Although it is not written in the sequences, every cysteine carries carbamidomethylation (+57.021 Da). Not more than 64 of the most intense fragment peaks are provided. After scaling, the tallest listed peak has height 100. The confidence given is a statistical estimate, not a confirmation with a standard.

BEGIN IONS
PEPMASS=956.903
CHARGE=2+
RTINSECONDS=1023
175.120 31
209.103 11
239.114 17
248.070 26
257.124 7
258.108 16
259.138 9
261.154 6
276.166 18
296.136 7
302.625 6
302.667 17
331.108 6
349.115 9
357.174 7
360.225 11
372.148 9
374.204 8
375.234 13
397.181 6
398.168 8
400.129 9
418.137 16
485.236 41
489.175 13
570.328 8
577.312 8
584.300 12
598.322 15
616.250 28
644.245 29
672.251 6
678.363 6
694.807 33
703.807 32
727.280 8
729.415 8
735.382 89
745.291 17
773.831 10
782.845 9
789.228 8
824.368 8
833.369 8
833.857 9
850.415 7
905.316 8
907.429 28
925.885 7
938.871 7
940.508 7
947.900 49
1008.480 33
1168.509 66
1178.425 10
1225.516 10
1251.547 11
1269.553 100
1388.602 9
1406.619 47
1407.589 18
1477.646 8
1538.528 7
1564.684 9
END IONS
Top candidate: SCTSAHTCTGDGTAMVTR
Estimated probability: 0.99
Formula: C72H121N25O30S3
Calculated mass: 1911.7873 Da
Matched intensity: 76%
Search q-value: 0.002
Neutral mass: 1911.791 Da
Cleavage: one end was not made by the enzyme
Stretches of unproven order: S1-C2, A14-M15
Identified fragments:
175.120: y1+
209.103: AH internal
239.114: HT internal
248.070: b2+
259.138: y2-NH3+
276.166: y2+
296.136: SAH internal
331.108: b3-H2O+
349.115: b3+
375.234: y3+
397.181: TSAH internal
418.137: b4-H2O+
489.175: b5-H2O+
577.312: y5+
616.250: a6+
644.245: b6+
678.363: y6+
694.807: y13-H2O++
703.807: y13++
727.280: b7-H2O+
735.382: y7+
745.291: b7+
773.831: y15-H2O++
782.845: y15++
824.368: y16-H2O++
833.369: y16++
850.415: y8+
905.316: b8+
907.429: y9+
947.900: p-H2O++
1008.480: y10+
1168.509: y11+
1178.425: b11+
1251.547: y12-H2O+
1269.553: y12+
1388.602: y13-H2O+
1406.619: y13+
1477.646: y14+
1564.684: y15+

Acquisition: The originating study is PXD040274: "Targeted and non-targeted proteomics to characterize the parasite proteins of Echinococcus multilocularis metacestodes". Sample species: Echinococcus multilocularis. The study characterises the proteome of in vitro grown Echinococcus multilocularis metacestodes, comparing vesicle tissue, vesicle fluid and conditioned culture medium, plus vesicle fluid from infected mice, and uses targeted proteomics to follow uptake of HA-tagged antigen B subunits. The sample: material: metacestode vesicle tissue; method: nanoLC C18, Q Exactive, data-dependent label-free. The sample was digested using trypsin. Which fragmentation method? HCD.